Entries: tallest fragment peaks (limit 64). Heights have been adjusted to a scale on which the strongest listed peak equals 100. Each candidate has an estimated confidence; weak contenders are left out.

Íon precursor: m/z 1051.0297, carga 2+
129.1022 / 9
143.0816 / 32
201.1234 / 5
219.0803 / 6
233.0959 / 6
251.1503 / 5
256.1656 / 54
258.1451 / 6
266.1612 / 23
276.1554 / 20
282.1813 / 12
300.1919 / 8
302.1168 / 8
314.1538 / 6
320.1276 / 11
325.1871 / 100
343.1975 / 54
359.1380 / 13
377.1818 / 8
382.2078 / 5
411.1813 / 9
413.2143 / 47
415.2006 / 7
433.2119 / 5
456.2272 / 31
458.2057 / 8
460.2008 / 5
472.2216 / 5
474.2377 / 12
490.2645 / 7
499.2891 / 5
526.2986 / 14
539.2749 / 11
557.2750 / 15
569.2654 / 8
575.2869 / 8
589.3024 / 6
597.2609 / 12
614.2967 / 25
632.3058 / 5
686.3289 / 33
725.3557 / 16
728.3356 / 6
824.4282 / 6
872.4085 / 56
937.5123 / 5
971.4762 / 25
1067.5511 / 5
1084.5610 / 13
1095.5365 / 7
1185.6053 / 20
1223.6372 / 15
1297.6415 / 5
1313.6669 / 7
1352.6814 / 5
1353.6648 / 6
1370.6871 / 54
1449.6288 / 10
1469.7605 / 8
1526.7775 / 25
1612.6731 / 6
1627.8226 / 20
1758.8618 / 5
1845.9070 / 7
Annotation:
| m/z | ion |
|---|---|
| 143.08 | b1+ |
| 201.12 | LS internal |
| 219.08 | SM internal |
| 233.10 | MT internal |
| 251.15 | LH internal |
| 256.17 | b2+ |
| 258.15 | y2-H2O+ |
| 266.16 | HK internal |
| 276.16 | y2+ |
| 302.12 | SMT-H2O internal |
| 320.13 | SMT internal |
| 325.19 | b3-H2O+ |
| 343.20 | b3+ |
| 411.18 | C[+57.0215]LH internal |
| 413.21 | y3+ |
| 433.21 | LSMT internal |
| 456.23 | b4-H2O+ |
| 460.20 | WC[+57.0215]L internal |
| 474.24 | b4+ |
| 526.30 | y4+ |
| 539.27 | C[+57.0215]LHK internal |
| 557.28 | b5-H2O+ |
| 575.29 | b5+ |
| 597.26 | WC[+57.0215]LH internal |
| 614.30 | b6-H2O+ |
| 632.31 | b6+ |
| 686.33 | y5+ |
| 872.41 | y6+ |
| 971.48 | y7+ |
| 1084.56 | y8+ |
| 1185.61 | y9+ |
| 1313.67 | y10+ |
| 1352.68 | y11-H2O+ |
| 1353.66 | y11-NH3+ |
| 1370.69 | y11+ |
| 1469.76 | y12+ |
| 1526.78 | y13+ |
| 1627.82 | y14+ |
| 1758.86 | y15+ |
| 1845.91 | y16+ |
Proposed sequence: [+43.0058]-VLSMTGVGQTLVWC[+57.0215]LHKE [very strong]
Mods: carbamylation on the N-terminus and carbamidomethylation on C14
Calculated mass: 2100.0496 Da
Precursor error: -2.3 ppm
Share of listed intensity explained: 81%
Cleavages seen: 16 of 17

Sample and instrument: This sample is of Homo sapiens origin. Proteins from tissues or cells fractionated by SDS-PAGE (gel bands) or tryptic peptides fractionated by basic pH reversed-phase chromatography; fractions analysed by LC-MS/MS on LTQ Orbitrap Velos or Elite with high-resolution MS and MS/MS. Conditions of this sample: clinical group: histologically normal; time: adult; material: CD4+ T cells; extract: basic reversed-phase peptide fractionation; method: basic reversed-phase fractionation, LTQ Orbitrap Elite; fraction: 03. Ions fragmented via HCD.